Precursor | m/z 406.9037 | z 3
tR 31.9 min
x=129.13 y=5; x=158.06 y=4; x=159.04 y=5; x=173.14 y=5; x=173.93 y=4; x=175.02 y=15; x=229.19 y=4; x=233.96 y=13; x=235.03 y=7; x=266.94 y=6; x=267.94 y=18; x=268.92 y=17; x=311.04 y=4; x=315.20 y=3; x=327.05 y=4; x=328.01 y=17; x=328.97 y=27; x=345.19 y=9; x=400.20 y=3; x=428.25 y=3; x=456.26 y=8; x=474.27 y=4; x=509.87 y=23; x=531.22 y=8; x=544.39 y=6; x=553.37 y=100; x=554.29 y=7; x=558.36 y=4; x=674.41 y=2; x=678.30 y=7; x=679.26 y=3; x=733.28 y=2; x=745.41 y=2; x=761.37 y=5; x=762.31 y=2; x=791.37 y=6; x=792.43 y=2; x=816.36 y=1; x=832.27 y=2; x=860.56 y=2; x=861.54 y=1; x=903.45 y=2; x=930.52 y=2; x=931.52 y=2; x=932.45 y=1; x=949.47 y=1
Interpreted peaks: y1 175.02, y3 345.19, y5 531.22, y6 678.30, y7 791.37, y9^2 509.87, y10^2 553.37, b4 428.25, b7 745.41, y1-NH3 158.06, y4-H2O 456.26, y6 iso1 679.26, y7 iso1 792.43
Possible sequences:
* LSARIFGEVAR: 0.99
Mods: none | Precursor error: +1.0 ppm | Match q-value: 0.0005 | Source protein: Small ribosomal subunit protein mS33 (Mrps33, Q9D2R8) | Protein positions: 14-24 | Measured neutral mass: 1217.689 Da

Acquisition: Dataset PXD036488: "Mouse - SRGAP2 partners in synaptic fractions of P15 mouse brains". Organism: Mus musculus. Sample details: strain: Swiss; material: brain synaptic membrane fraction; time: postnatal day 15; extract: co-immunoprecipitation, on-bead tryptic digest. Peptides were generated by digestion with trypsin. MS2 spectra: HCD, acquired on Orbitrap Fusion. Fragments were measured at unit resolution, so match them within 0.5 m/z.